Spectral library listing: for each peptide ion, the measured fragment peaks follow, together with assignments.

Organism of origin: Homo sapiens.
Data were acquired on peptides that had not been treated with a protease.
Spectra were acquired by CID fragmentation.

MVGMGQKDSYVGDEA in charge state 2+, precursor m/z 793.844
255.301 5
302.272 6
373.137 5 y4-H2O
391.145 6 y4
401.167 6 b4-H2O
424.948 6
467.613 5
471.198 6
490.213 17 y5
495.296 6
564.233 6
573.575 6
580.345 10
585.276 7
612.321 24
624.376 34
634.265 6
634.757 5
653.276 12 y6
654.270 6
669.790 12 y13-H2O^2
678.785 15 y13^2
684.799 28 b13^2
691.422 7
708.409 10
709.428 100
709.906 7
717.298 6
735.813 9
740.308 15 y7
749.317 44 b14^2
756.297 6
776.472 30
782.639 6
784.838 13 parent-H2O^2
847.381 9 b8
857.760 6
933.094 6
966.442 15
973.704 7
983.423 14 y9
1047.339 6
1068.478 6
1097.478 29 b10
1168.504 18 y11
1190.573 8
1196.541 61 b11
1335.823 6
Probability: 99%

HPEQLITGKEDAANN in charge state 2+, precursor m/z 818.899
228.558 1
235.116 2 b2
242.499 2
252.942 2
255.825 2
328.711 2
329.120 2
340.854 2
346.150 14 b3-H2O
349.369 2
373.774 2
389.968 2
400.618 2
482.434 2
573.279 2
581.325 3 internal PEQLI
587.284 3 b5-H2O
588.344 2
605.299 3 b5
624.803 4 b11^2
636.289 2
660.327 3 b12^2
662.303 5
673.305 5
676.307 2
687.341 2 b13-NH3^2
695.844 4 b13^2
696.284 4
700.372 4 b6-H2O
701.302 4
701.794 5
705.875 2
710.300 4
718.390 10 b6
729.832 3
735.342 3
741.853 6 y14-NH3^2
743.864 3 b14-H2O^2
744.363 9 b14-NH3^2
750.372 13 y14^2
752.322 4
752.875 11 b14^2
753.367 4
758.819 16
759.812 5
760.834 31
763.358 4
767.824 10
770.323 3
778.841 2
779.357 2
781.351 3
787.344 8
792.874 7
793.361 4
800.878 6
801.380 53
802.344 5
809.340 13
809.896 100 parent-H2O^2
810.877 8
811.321 19
825.366 6
836.850 2
849.306 2
919.418 9 y9
974.383 5
989.475 2
1004.554 2 b9
1032.486 4 y10
1116.225 2
1233.970 2
1256.584 2
1273.636 7 y12
1290.466 2
1298.612 2
1384.647 3 y13-H2O
1385.663 7 y13-NH3
1390.689 4 b13
1402.683 19 y13
Probability: 99%